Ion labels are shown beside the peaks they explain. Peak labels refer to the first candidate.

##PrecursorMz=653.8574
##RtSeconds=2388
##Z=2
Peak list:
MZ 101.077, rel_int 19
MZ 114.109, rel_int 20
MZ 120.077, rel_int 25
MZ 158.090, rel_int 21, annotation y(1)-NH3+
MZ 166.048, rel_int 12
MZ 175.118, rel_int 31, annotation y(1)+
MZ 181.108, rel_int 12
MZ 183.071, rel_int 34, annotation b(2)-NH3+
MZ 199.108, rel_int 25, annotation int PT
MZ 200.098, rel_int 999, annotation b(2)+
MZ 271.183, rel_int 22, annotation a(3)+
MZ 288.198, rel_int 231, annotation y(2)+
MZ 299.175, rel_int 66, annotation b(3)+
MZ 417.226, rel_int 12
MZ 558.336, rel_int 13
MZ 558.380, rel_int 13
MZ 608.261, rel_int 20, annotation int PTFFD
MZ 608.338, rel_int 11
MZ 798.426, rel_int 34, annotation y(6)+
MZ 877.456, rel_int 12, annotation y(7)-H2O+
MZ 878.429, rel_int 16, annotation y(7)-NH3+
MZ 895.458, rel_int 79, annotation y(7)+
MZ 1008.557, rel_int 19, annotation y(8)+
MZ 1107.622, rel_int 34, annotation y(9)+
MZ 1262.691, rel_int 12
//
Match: AQVLPTFFDIR (confidence 99%)
Calculated mass: 1305.7081 Da; Cleavages seen: 6 of 10; Protein: glutamate synthase (ferredoxin) (COLO4_36598, A0A1R3G7J0); Residues: 674-684; Taxon: Corchorus olitorius; Neutral mass: 1305.700 Da; Residues the ladder does not order: A1-Q2, T6-D9

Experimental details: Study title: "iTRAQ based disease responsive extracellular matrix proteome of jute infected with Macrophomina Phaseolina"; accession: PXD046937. The sample comes from Corchorus olitorius. Experimental condition: run type: fraction series; material: seedling extracellular matrix; extract: CaCl2-extracted cell wall proteins; itraq mix: uninfected control (114), Macrophomina phaseolina infected 24 h (115), 48 h (116), 96 h (117); fraction: SCX fraction 8. Enzyme used for proteolysis: trypsin. The instrument was TripleTOF 6600.